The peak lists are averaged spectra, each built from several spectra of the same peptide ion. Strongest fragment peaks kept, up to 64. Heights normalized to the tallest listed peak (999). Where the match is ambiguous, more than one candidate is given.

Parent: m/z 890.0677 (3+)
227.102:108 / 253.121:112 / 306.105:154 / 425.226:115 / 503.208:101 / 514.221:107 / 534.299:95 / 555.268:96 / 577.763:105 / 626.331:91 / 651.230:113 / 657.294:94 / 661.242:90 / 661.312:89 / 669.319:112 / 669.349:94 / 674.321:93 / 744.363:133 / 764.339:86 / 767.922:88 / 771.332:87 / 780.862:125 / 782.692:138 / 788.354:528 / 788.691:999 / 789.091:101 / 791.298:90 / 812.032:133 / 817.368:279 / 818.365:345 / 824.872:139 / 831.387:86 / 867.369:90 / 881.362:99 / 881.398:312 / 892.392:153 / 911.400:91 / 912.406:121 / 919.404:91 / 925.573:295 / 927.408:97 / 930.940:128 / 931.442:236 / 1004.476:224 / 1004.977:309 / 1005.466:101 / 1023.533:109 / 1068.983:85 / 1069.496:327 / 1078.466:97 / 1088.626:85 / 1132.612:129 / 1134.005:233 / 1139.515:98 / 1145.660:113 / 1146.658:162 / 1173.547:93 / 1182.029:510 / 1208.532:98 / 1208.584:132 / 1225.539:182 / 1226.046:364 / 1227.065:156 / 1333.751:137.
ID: SMSPEEFVNSVNHALDFGYGPHPH
Certainty: 99%
Mods: none | Molecular formula: C119H166N32O37S | Share of listed intensity explained: 51% | Order not shown by the fragments: S1-M2, P4-E5, N9-S10, V11-N12, H13-A14, L15-D16, G18-H22, P23-H24
Interpreted peaks: 253.121 y2, 306.105 b3, 503.208 internal PEEF, 661.242 b6, 674.321 y12^2, 764.339 y7, 780.862 y14^2, 788.354 y21^3, 788.691 y21^3 13C, 817.368 y22^3, 881.398 y16^2, 911.400 y8, 930.940 y17^2, 931.442 y17^2 13C, 1004.476 y18^2, 1004.977 y18^2 13C, 1005.466 y18^2 13C2, 1068.983 y19^2, 1139.515 y10, 1173.547 y21-17^2, 1182.029 y21^2, 1208.532 b22^2, 1225.539 y22^2, 1226.046 y22^2 13C

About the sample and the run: The sample was sourced from Zea mays. Fragmentation: CID.